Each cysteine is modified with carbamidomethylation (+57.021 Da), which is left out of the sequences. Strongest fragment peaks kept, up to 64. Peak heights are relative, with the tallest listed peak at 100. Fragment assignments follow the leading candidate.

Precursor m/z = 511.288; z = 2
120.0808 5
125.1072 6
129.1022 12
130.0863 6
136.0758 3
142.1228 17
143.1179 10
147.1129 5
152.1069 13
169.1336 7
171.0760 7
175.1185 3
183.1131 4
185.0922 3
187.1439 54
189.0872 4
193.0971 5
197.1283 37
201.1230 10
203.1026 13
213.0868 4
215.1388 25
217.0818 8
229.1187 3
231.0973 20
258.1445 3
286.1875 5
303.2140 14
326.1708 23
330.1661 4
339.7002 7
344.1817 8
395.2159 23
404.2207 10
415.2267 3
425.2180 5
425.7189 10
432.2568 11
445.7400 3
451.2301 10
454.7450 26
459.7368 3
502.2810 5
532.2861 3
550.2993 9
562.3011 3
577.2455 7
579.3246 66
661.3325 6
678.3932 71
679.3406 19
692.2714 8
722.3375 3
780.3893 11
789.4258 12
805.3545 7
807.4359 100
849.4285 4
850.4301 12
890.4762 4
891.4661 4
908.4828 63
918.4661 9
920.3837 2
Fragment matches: 147.1129 is y1, 303.2140 is y2, 432.2568 is y3, 579.3246 is y4, 678.3932 is y5, 339.7002 is y5(2+), 807.4359 is y6, 404.2207 is y6(2+), 908.4828 is y7, 454.7450 is y7(2+), 215.1388 is b2, 344.1817 is b3, 129.1022 is y1-H2O, 130.0863 is y1-NH3, 286.1875 is y2-NH3, 415.2267 is y3-NH3, 562.3011 is y4-NH3, 789.4258 is y6-H2O, 395.2159 is y6-H2O(2+), 890.4762 is y7-H2O, 445.7400 is y7-H2O(2+), 197.1283 is b2-H2O, 326.1708 is b3-H2O, 187.1439 is a2, 502.2810 is prec-H2O(2+), 201.1230 is internal EV-CO, 203.1026 is internal TE-CO, 213.0868 is internal TE-H2O, 229.1187 is internal EV, 231.0973 is internal TE, 330.1661 is internal TEV, 532.2861 is internal VFER, 120.0808 is immonium F
Candidates, best first:
1. LTEVFERK (prob. 99%)
Calculated monoisotopic mass: 1020.5604 Da | Explained intensity: 75% | Protein: Protein PRRC2C-like (LOC113493000, A0A7E5VE28) | Protein positions: 726-733 | Protein's organism: Trichoplusia ni

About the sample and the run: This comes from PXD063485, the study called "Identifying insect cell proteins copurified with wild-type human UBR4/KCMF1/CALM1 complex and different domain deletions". The sample comes from Trichoplusia ni. Sample conditions: strain: High Five cells; material: purified recombinant human UBR4/KCMF1/CALM1 complex with copurified insect proteins; extract: HisTrap affinity and size-exclusion purification. The protease used was trypsin. Acquisition: HCD on Orbitrap Exploris 480.